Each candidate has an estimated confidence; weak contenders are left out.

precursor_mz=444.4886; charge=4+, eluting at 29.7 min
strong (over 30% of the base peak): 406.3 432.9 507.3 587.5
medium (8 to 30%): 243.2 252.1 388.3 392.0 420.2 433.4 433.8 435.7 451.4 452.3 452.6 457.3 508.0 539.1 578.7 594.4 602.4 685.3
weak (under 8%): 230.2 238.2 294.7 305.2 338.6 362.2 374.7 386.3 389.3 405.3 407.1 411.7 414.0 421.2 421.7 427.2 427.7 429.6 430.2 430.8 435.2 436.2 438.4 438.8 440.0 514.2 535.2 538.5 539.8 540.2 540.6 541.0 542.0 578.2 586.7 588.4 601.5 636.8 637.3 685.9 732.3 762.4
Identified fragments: {"y1 +K[TMTpro]": 451.4, "y5++": 507.3, "y6++ +C[Carbamidomethyl]": 587.5, "y6+++": 392.0, "y8++ +PV": 685.3, "y8+++": 457.3, "b1 +[TMTpro]-T": 406.3, "b3 +PV": 602.4, "b4 +C[Carbamidomethyl]": 762.4, "b7++ +HQC[Carbamidomethyl]": 594.4, "y1-H2O": 433.4}
Proposed sequence: [TMTpro]-TPVC[Carbamidomethyl]HQC[Carbamidomethyl]HK[TMTpro]
Chance of being right: 0.99
PTMs: a TMTpro tag on the N-terminus, carbamidomethylation on C4, carbamidomethylation on C7 and a TMTpro tag on K9
Molecular formula: C63[13C]14H125N19[15N]4O20S2
Monoisotopic mass: 1773.9264 Da
Share of listed intensity explained: 46%
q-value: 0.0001
Taxon: Homo sapiens
Neutral mass: 1773.925 Da

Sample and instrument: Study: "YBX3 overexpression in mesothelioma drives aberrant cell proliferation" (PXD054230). The sample material stems from Homo sapiens. Conditions of this sample: material: cultured cells; mixed conditions: mesothelioma patient-derived cell lines 7T, 8T, 13T and healthy primary control cells. Proteins were subjected to digestion with trypsin. Instrument: Orbitrap Fusion Lumos (fragmentation by CID). Fragment tolerance: 0.5 m/z.